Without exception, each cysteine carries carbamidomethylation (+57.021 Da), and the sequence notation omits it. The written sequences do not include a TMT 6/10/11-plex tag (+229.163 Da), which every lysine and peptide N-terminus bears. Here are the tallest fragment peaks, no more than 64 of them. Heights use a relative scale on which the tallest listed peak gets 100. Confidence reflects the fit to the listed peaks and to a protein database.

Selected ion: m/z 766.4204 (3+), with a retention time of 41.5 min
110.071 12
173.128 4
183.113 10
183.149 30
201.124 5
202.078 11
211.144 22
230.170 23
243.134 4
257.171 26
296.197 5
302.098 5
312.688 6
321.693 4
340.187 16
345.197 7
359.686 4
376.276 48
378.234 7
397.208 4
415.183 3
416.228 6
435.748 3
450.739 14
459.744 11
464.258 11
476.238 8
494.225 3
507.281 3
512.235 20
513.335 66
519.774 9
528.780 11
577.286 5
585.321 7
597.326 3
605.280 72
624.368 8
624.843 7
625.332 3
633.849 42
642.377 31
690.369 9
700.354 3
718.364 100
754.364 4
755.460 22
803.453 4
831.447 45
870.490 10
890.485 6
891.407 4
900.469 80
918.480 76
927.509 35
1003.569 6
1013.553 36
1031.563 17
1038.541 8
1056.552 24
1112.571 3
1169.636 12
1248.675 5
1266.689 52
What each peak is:
* 376.276 = y1+ +K
* 513.335 = y2+ +H
* 257.171 = y2++
* 642.377 = y3+ +E
* 321.693 = y3++
* 755.460 = y4+ +L
* 378.234 = y4++
* 870.490 = y5+ +D
* 435.748 = y5++
* 927.509 = y6+ +G
* 464.258 = y6++
* 1056.552 = y7+ +E
* 528.780 = y7++
* 1169.636 = y8+ +L
* 585.321 = y8++
* 1266.689 = y9+ +P
* 633.849 = y9++
* 345.197 = b1+ +D
* 476.238 = b2+ +M
* 605.280 = b3+ +E
* 718.364 = b4+ +I
* 831.447 = b5+ +I
* 918.480 = b6+ +S
* 1031.563 = b7+ +I
* 624.368 = y3-H2O+
* 312.688 = y3-H2O++
* 1038.541 = y7-H2O+
* 519.774 = y7-H2O++
* 1248.675 = y9-H2O+
* 624.843 = y9-H2O++
* 625.332 = y9-NH3++
* 700.354 = b4-H2O+
* 900.469 = b6-H2O+
* 1013.553 = b7-H2O+
* 577.286 = a3+
* 690.369 = a4+
* 803.453 = a5+
* 890.485 = a6+
* 1003.569 = a7+
* 173.128 = int(IS-CO)
* 183.113 = int(IS-H2O)
* 183.149 = int(IP-CO)
* 201.124 = int(IS)
* 211.144 = int(IP)
* 243.134 = int(EI)
* 302.098 = int(EGD)
* 340.187 = int(PLE)
* 397.208 = int(PLEG)
* 415.183 = int(LEGD)
* 512.235 = int(PLEGD)
* 110.071 = imm(H)
* 230.170 = intact tag
Top candidate: DMEIISIPLEGDLEHK (confidence 99%)
Mods: only the fixed ones; Calculated mass: 2296.2390 Da; Explained intensity: 94%; Cleavages seen: 15 of 15; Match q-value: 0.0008; Residues whose order the peaks leave open: none

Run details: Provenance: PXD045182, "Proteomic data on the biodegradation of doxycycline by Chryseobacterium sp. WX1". Species of origin: Chryseobacterium sp. P567. Conditions of this sample: strain: WX1; material: cells; time: 24 h; medium: doxycycline degradation medium. Digested with trypsin. Instrument: Orbitrap Exploris 480 (fragmentation by HCD).